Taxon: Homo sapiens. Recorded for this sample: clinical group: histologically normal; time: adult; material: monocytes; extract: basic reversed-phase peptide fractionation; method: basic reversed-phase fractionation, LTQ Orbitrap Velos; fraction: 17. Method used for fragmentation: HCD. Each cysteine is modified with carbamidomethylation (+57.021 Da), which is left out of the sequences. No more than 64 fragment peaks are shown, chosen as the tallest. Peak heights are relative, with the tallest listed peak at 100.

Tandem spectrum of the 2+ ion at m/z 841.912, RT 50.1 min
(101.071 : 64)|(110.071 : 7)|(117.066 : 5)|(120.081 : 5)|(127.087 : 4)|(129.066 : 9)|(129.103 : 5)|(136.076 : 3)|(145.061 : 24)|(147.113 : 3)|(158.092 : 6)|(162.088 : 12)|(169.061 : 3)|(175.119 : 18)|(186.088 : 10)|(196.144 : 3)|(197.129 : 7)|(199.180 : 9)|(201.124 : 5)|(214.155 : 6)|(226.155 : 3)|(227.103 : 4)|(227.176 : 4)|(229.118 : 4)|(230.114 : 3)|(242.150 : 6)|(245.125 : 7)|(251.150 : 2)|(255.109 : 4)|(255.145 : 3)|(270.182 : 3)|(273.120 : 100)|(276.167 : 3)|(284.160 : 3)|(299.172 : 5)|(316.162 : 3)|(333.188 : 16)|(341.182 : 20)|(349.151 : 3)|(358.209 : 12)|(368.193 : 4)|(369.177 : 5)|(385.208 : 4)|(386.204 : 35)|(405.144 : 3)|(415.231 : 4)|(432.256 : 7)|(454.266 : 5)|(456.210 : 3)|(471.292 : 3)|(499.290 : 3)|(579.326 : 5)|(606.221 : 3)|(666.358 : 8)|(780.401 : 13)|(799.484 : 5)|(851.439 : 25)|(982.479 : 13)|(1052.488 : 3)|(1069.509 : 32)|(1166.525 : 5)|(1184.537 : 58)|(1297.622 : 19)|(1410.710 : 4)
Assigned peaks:
mz,ion
101.071,immonium Q
117.066,a2+
120.081,immonium F
145.061,b2+
158.092,y1-NH3+
175.119,y1+
186.088,int. GQ
199.180,int. LI-CO
201.124,int. ID-CO
214.155,int. QL-CO
227.176,int. LI
229.118,int. ID
242.150,int. QL
245.125,a3+
255.109,b3-H2O+
273.120,b3+
276.167,y2+
299.172,int. GQL
316.162,y3-NH3+
333.188,y3+
349.151,int. NSF
358.209,a4+
368.193,b4-H2O+
369.177,b4-NH3+
386.204,b4+
405.144,int. DSMA
415.231,y4-NH3+
432.256,y4+
471.292,a5+
499.290,b5+
579.326,y5+
666.358,y6+
780.401,y7+
851.439,y8+
982.479,y9+
1052.488,y10-NH3+
1069.509,y10+
1166.525,y11-H2O+
1184.537,y11+
1297.622,y12+
1410.710,y13+
Suggested sequence: SGQLIDSMANSFVGTR
Match confidence: 99%
Share of listed intensity explained: 83%
Bond coverage: 14 of 15
Observed mass: 1681.809 Da
Order not fixed by the main ion series: S1-G2